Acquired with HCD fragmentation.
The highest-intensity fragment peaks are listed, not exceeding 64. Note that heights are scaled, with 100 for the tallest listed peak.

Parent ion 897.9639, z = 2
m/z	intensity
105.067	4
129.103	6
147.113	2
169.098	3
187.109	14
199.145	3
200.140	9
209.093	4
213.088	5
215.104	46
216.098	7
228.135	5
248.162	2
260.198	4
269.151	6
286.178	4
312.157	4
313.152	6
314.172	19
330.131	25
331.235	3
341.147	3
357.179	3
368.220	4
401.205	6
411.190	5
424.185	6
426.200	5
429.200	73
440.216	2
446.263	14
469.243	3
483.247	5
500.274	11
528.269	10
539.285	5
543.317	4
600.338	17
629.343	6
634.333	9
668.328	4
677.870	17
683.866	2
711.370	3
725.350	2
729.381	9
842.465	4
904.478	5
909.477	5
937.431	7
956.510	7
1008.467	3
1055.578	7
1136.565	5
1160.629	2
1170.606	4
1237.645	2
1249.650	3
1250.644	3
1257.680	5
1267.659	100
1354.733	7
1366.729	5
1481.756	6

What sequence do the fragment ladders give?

The precursor appears at m/z 897.9639 with charge 2+; its neutral mass is 1793.913 Da.

y ladder, read from the C-terminal end, beginning with water plus a proton (19.018):
y2 260.198: +241.180 = maybe K + L/I; order not shown
y3 331.235: +71.037 = A
y4 446.263: +115.028 = D
y5 543.317: +97.054 = P
y6 600.338: +57.021 = G
y7 729.381: +129.043 = E
y8 842.465: +113.084 = L/I
y9 956.510: +114.045 = N
y10 1055.578: +99.068 = V
y11 1170.606: +115.028 = D
y12 1267.659: +97.053 = P
y13 1366.729: +99.070 = V
y14 1481.756: +115.027 = D
The gap from the last y ion to the whole peptide (MH+) is 313.16, which corresponds to residues not identified by this step

In the b series, reading runs from the N-terminus and begins at a proton (1.007):
b2 215.104: +214.097 = maybe D + V; order not shown
b3 314.172: +99.068 = V
b4 429.200: +115.028 = D
b5 528.269: +99.069 = V

Result: <214.097>VDVPDVNLEGPDA<241.180>, incomplete where a mass is shown. Each L may be isoleucine.

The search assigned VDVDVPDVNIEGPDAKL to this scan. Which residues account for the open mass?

VD weighs 214.095, for the gap of 214.097.
KL weighs 241.179, for the gap of 241.180.
Total: 1793.905 Da calculated, 1793.913 Da from the precursor.

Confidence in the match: 0.99
Matched peaks: 260.198 -> y2 | 331.235 -> y3 | 446.263 -> y4 | 543.317 -> y5 | 600.338 -> y6 | 729.381 -> y7 | 842.465 -> y8 | 956.510 -> y9 | 1055.578 -> y10 | 1170.606 -> y11 | 1267.659 -> y12 | 634.333 -> y12(2+) | 1366.729 -> y13 | 683.866 -> y13(2+) | 1481.756 -> y14 | 215.104 -> b2 | 314.172 -> b3 | 429.200 -> b4 | 528.269 -> b5 | 711.370 -> y7-H2O | 1249.650 -> y12-H2O | 1250.644 -> y12-NH3 | 411.190 -> b4-H2O | 187.109 -> a2 | 286.178 -> a3 | 401.205 -> a4 | 500.274 -> a5 | 200.140 -> int. AK | 213.088 -> int. PD | 228.135 -> int. NI | 312.157 -> int. DVP | 330.131 -> int. DVD | 341.147 -> int. GPDA | 357.179 -> int. NIE | 426.200 -> int. PDVN | 539.285 -> int. PDVNI | 668.328 -> int. PDVNIE